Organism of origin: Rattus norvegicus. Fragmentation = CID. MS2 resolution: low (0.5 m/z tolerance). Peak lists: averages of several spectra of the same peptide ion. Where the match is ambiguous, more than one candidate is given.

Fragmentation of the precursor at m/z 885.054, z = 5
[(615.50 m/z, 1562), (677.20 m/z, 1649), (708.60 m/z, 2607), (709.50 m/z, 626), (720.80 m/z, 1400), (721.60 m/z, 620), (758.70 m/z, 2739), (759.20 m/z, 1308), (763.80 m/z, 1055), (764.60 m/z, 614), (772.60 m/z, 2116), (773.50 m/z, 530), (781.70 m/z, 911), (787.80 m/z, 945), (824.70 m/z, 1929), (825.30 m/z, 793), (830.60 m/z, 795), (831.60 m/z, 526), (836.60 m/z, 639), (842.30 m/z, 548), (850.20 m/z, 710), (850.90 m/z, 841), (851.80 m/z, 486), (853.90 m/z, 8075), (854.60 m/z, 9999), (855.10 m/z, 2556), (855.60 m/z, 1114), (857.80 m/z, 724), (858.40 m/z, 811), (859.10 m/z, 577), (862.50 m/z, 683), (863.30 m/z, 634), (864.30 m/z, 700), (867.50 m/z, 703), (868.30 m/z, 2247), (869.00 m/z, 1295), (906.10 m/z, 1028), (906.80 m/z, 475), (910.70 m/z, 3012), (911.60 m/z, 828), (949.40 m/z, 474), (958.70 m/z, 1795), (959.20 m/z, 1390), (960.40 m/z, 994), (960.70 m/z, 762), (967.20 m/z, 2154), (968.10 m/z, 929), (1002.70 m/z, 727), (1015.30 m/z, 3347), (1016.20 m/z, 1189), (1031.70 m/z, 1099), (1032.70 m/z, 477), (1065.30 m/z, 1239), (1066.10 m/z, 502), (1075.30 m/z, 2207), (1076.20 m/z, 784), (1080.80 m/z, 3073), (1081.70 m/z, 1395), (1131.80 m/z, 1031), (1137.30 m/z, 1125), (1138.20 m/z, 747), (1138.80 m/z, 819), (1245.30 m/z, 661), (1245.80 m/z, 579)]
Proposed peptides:
* IVLHTQISSLHPC(+57.02)TLSQLMISELLYQWGEEGFLAHVDR, probability 0.90
Explained intensity: 44%; Cleavages seen: 11 of 37; Protein match: Kynurenine/alpha-aminoadipate aminotransferase, mitochondrial (Aadat, Q64602); Residues: 284-321
Annotated peaks:
853.90  y14++
1015.30  b18++
1080.80  b19++
910.70  y15++
758.70  b20+++
708.60  y12++
868.30  b23+++
1075.30  y18++
967.20  y16++
772.60  y13++
958.70  b17++
615.50  b11++ or y11++
1137.30  b20++
1031.70  y17++
1131.80  y19++
906.10  b24+++
850.90  b15++